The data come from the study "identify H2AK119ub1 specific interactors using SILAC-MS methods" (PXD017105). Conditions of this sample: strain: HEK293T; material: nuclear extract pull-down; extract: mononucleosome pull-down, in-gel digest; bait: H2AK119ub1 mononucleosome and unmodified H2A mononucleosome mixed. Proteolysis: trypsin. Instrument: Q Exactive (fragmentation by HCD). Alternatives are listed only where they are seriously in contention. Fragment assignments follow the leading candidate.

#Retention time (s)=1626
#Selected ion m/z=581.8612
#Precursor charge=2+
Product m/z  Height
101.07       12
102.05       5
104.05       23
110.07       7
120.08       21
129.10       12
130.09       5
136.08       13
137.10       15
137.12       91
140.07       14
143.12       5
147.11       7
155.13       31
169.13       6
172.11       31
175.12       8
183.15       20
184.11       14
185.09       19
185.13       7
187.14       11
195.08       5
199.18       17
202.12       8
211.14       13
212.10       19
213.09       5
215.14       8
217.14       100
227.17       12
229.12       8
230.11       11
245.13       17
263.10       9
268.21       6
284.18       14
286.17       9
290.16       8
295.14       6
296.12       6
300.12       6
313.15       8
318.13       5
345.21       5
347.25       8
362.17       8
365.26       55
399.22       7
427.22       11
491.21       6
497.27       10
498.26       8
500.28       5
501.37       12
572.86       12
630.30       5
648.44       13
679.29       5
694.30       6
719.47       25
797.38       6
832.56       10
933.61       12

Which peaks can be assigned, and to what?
[(101.07, "a1"), (120.08, "immonium F"), (137.12, "y1-H2O"), (155.13, "y1"), (202.12, "a2"), (212.10, "b2-H2O"), (213.09, "b2-NH3"), (230.11, "b2"), (268.21, "y2"), (286.17, "int TLA"), (313.15, "b3-H2O"), (347.25, "y3-H2O"), (365.26, "y3"), (427.22, "b4-NH3"), (497.27, "b5-H2O"), (498.26, "b5-NH3"), (501.37, "y4"), (572.86, "precursor-H2O^2+"), (648.44, "y5"), (719.47, "y6"), (832.56, "y7"), (933.61, "y8")]

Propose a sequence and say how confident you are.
{"QTTLAFK[Label:13C(6)15N(2)]PIK[Label:13C(6)15N(2)]": 0.99}

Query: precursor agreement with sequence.
Referenced to the computed m/z of 581.8619, the error is -1.2 ppm.